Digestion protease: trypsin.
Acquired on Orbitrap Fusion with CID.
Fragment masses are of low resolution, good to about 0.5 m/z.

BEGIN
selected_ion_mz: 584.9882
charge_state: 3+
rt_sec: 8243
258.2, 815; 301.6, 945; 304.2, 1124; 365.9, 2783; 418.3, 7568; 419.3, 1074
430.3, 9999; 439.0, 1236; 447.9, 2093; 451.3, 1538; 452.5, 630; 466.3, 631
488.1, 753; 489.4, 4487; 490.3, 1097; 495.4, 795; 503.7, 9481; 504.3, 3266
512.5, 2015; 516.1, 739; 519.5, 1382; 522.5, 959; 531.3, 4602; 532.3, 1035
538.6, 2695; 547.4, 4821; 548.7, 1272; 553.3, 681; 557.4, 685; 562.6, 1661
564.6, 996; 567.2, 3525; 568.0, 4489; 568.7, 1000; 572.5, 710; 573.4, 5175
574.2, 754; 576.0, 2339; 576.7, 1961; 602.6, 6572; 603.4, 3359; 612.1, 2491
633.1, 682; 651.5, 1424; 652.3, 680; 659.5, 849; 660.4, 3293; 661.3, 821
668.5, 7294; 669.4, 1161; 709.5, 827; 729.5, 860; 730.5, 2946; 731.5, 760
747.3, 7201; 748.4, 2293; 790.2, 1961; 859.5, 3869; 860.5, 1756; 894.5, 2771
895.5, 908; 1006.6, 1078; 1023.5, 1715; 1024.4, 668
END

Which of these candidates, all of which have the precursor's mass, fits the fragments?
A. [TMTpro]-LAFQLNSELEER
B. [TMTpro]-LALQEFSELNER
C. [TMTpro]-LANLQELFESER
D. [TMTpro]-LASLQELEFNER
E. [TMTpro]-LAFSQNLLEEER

It is B, [TMTpro]-LALQEFSELNER. Matched b and y ions per candidate: 7 for A, 17 for B, 8 for C, 7 for D and 8 for E.

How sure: 0.99
Explained peaks: [(304.2, "y2 +ER"), (418.3, "y3 +N"), (531.3, "y4 +L"), (660.4, "y5 +E"), (747.3, "y6 +S"), (894.5, "y7 +F"), (447.9, "y7++"), (1023.5, "y8 +E"), (512.5, "y8++"), (633.1, "y10++ +LQ"), (489.4, "b2 +[TMTpro]-LA"), (730.5, "b4 +LQ"), (859.5, "b5 +E"), (1006.6, "b6 +F"), (547.4, "b7++ +S"), (612.1, "b8++ +E"), (790.2, "b11++ +LNE"), (538.6, "b7-H2O++"), (659.5, "b9-H2O++ or y11-H2O++"), (668.5, "y11++ or b9++"), (419.3, "y3 13C"), (490.3, "b2 13C"), (532.3, "y4 13C"), (661.3, "y5 13C"), (731.5, "b4 13C"), (748.4, "y6 13C"), (860.5, "b5 13C"), (895.5, "y7 13C"), (1024.4, "y8 13C")]